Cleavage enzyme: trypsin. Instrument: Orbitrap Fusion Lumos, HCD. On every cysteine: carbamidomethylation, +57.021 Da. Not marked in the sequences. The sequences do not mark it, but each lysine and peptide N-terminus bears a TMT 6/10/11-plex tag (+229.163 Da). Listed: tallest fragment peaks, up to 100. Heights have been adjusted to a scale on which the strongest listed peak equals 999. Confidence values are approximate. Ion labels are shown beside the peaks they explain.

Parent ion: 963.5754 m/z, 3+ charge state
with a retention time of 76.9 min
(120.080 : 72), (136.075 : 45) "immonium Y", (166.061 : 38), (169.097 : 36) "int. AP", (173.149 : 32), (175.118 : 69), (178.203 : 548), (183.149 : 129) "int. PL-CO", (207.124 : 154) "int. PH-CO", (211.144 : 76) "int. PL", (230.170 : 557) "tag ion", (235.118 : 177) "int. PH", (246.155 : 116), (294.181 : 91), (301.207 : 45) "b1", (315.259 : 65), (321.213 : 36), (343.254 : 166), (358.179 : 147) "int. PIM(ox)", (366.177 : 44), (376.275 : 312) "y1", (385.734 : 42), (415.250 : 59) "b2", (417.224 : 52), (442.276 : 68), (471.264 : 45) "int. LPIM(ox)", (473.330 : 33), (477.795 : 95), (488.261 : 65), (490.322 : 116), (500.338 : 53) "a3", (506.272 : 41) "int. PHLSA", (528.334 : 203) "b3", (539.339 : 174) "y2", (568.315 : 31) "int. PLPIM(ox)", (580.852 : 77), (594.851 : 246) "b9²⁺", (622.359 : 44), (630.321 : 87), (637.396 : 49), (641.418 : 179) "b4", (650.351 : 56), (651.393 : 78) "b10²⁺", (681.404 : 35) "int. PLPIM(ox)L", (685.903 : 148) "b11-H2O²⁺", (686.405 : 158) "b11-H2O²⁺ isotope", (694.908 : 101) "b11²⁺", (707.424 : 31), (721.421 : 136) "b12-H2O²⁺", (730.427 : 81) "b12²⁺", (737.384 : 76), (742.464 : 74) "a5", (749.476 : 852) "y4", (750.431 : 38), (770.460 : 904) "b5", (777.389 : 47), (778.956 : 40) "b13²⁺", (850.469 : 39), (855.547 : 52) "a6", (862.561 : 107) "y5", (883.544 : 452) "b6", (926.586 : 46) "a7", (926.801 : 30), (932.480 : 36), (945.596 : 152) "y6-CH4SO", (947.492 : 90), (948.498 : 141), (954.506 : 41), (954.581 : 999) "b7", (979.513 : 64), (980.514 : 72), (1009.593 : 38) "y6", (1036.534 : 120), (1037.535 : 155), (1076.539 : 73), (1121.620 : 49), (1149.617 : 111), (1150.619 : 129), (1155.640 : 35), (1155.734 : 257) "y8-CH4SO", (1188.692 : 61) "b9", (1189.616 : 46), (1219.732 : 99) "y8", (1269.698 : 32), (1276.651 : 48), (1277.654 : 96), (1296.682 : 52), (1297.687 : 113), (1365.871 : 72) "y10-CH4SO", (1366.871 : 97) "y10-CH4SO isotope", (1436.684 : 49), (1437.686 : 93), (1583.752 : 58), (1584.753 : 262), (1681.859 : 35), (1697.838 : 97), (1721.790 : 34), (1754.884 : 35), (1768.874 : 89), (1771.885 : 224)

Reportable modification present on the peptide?
Yes, the peptide bears oxidation on M17.

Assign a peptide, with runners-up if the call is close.
* ANLLEIAPHLSAPLPIM(ox)LPLYK, 99%

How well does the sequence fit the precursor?
By calculation the m/z is 963.5744, which means an error of +1.0 ppm.

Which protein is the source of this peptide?
Glycerol-3-phosphate dehydrogenase, mitochondrial (Gpd2, Q64521), residues 145 to 166.